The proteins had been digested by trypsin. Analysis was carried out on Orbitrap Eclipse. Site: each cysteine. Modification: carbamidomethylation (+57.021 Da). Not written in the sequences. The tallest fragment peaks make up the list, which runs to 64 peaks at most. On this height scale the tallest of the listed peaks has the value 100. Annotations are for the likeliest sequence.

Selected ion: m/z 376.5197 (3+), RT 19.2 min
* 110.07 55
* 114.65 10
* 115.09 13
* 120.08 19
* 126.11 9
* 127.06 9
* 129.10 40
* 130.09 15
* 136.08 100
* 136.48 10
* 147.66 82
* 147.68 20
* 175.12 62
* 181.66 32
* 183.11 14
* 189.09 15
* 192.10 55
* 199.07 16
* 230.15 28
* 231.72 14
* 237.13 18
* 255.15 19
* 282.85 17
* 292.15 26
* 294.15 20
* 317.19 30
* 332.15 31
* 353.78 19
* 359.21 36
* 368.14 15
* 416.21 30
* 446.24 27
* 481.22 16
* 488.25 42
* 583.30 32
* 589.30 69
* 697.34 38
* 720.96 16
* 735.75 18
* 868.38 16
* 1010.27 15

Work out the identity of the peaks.
175.12 = y1; 317.19 = y3; 446.24 = y4; 583.30 = y5; 292.15 = y5^2; 697.34 = y6; 110.07 = imm(H)

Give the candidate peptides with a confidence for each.
LDTTNHEAAR
Conf.: confident